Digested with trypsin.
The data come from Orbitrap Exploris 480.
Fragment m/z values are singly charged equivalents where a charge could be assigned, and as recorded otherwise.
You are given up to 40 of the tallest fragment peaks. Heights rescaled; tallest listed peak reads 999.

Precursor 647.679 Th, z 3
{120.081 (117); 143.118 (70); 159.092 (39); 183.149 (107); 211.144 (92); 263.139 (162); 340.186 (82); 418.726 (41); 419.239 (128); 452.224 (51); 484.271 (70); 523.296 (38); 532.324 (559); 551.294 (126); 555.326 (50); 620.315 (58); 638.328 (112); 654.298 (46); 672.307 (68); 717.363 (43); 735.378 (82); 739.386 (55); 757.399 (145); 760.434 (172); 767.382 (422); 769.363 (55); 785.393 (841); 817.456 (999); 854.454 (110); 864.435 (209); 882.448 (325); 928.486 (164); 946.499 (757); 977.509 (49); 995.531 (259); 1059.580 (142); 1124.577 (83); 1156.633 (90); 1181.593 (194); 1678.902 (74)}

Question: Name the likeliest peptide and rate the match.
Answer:
- INSHVSFPLEGLDLRPF: 99%

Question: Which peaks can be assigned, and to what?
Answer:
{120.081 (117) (immonium F); 143.118 (70) (unknown); 159.092 (39) (unknown); 183.149 (107) (internal PL-28); 211.144 (92) (internal PL); 263.139 (162) (y2); 340.186 (82) (internal PLE); 418.726 (41) (unknown); 419.239 (128) (y3); 452.224 (51) (b4); 484.271 (70) (unknown); 523.296 (38) (a5); 532.324 (559) (y4); 551.294 (126) (b5); 555.326 (50) (unknown); 620.315 (58) (b6-18); 638.328 (112) (b6); 654.298 (46) (unknown); 672.307 (68) (unknown); 717.363 (43) (unknown); 735.378 (82) (unknown); 739.386 (55) (unknown); 757.399 (145) (a7); 760.434 (172) (y6); 767.382 (422) (b7-18); 769.363 (55) (unknown); 785.393 (841) (b7); 817.456 (999) (y7); 854.454 (110) (a8); 864.435 (209) (b8-18); 882.448 (325) (b8); 928.486 (164) (y8-18); 946.499 (757) (y8); 977.509 (49) (unknown); 995.531 (259) (b9); 1059.580 (142) (y9); 1124.577 (83) (b10); 1156.633 (90) (y10); 1181.593 (194) (b11); 1678.902 (74) (b15)}

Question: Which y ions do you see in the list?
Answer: y2, y3, y4, y6, y7, y8, y9 and y10.

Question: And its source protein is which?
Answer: Ubiquitin carboxyl-terminal hydrolase 20 (USP20, Q9Y2K6), residues 599 to 615.